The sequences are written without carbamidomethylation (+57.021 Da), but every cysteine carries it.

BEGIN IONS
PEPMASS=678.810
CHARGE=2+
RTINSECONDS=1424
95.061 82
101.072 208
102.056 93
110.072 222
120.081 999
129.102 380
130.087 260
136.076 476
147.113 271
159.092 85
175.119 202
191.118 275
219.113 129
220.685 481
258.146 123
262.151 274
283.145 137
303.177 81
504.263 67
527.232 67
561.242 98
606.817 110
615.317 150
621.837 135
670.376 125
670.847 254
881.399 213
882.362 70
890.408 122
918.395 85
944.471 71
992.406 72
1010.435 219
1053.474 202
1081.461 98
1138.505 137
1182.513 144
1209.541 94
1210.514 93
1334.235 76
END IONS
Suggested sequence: FAQEGISYYEK with a sodium ion in place of a proton (+21.982 Da); the site is not settled, good
Explained peaks: 147.113 -> y1+; 1138.505 -> y9+; 1209.541 -> y10+; 219.113 -> b2+; 918.395 -> b8+; 1081.461 -> b9+; 1210.514 -> b10+; 129.102 -> y1-H2O+; 130.087 -> y1-NH3+; 258.146 -> y2-H2O+; 561.242 -> y9-NH3++; 191.118 -> a2+; 890.408 -> a8+; 1053.474 -> a9+; 1182.513 -> a10+; 101.072 -> imm(Q); 102.056 -> imm(E); 120.081 -> imm(F); 136.076 -> imm(Y)

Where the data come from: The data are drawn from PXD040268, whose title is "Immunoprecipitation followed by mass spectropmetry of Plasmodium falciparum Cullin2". Sample origin: Plasmodium falciparum 3D7. Experimental condition: material: asexual blood-stage parasites (saponin-isolated); extract: anti-HA immunoprecipitate. Proteins were subjected to digestion with trypsin. Instrument and fragmentation method: Q Exactive HF, HCD.